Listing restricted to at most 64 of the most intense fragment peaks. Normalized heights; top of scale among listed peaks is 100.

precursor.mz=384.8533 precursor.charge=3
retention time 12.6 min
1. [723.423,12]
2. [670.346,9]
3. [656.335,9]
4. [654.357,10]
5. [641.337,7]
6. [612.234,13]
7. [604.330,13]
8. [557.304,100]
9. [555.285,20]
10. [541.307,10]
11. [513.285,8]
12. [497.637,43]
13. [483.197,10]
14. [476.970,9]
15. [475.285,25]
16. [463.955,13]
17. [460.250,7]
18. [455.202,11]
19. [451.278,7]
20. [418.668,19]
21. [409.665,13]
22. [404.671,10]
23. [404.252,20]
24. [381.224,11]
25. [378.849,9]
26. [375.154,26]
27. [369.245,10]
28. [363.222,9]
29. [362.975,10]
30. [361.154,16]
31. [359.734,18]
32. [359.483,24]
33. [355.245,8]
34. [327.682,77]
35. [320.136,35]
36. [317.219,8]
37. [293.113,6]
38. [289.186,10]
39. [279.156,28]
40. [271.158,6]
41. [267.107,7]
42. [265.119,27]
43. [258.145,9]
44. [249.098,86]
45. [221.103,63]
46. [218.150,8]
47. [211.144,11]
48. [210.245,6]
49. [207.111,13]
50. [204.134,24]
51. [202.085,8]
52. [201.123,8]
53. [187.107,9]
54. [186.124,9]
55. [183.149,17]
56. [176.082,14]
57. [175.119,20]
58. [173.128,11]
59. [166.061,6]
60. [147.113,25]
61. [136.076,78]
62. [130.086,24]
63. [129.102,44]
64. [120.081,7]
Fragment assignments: y1-H2O 129.102, y1-NH3 130.086, imm. Y 136.076, y1 147.113, y2-H2O 186.124, y2-NH3 187.107, y2 204.134, a2 221.103, b2 249.098, internal-SLG 258.145, y5 2+ 271.158, y3 317.219, b3 320.136, b6 2+ 375.154, precursor-H2O 3+ 378.849, y4 404.252, b7-H2O 2+ 409.665, b7 2+ 418.668, a4 455.202, b4 483.197, y5 541.307, b5 612.234, y6 670.346
Best candidate: (pyro)-QHAYEHSLGK [99%]
Mods: cyclisation to pyroglutamate on the N-terminus; Theoretical neutral mass: 1151.5360 Da; Precursor mass error: +1.8 ppm; Explained intensity: 45%; Cleavages seen: 8 of 9; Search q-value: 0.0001; Protein: Perilipin-3 (PLIN3, O60664); Position in protein: 248-257; Taxon: Homo sapiens; Precursor neutral mass: 1151.538 Da; Stretches of unproven order: Q1-H2

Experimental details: Source organism: Homo sapiens. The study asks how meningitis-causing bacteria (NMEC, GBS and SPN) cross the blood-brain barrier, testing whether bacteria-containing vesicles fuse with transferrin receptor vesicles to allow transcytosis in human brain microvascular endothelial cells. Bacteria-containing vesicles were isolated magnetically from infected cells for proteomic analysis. Experimental condition: strain: HBMEC (human brain microvascular endothelial cells). Protease: trypsin. Instrument used: Q Exactive HF. Fragmentation used: HCD.